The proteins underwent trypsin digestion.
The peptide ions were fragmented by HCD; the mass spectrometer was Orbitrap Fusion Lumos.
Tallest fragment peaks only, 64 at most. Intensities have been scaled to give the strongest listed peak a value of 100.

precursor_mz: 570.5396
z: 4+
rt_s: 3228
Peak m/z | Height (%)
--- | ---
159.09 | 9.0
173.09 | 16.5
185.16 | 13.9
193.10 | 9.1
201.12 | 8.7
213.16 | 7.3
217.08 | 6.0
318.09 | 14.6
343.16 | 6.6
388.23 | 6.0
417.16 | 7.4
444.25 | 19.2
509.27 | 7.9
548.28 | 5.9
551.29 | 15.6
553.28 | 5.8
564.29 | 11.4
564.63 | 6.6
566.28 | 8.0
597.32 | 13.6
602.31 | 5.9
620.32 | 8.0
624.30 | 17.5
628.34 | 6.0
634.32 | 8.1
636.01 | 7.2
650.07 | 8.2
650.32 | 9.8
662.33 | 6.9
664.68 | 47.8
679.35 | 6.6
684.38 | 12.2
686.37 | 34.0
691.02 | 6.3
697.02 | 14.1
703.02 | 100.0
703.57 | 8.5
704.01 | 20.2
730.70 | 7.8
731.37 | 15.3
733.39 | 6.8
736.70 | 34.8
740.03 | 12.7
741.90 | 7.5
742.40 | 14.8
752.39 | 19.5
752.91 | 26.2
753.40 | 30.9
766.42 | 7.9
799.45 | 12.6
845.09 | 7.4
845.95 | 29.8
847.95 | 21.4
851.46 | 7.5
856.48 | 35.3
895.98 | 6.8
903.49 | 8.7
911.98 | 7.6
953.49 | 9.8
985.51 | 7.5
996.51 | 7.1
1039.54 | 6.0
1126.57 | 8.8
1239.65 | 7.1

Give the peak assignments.
509.27 -> y4; 624.30 -> y5; 752.39 -> y6; 851.46 -> y7; 1039.54 -> y9; 1126.57 -> y10; 1239.65 -> y11; 620.32 -> y11 2+; 684.38 -> y12 2+; 752.91 -> y13 2+; 845.95 -> y14 2+; 564.29 -> y14 3+; 597.32 -> y15 3+; 996.51 -> y17 2+; 664.68 -> y17 3+; 703.02 -> y18 3+; 736.70 -> y19 3+; 173.09 -> b2; 566.28 -> parent-NH3 4+; 201.12 -> internal LS; 217.08 -> internal TD; 318.09 -> internal DSD; 417.16 -> internal DSDV; 444.25 -> internal TVKD; 159.09 -> imm(W); 753.40 -> y13 2+ isotope

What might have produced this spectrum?
ATDSDVWHKLSSTVKDTNFK - secure, 99%

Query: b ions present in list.
b2.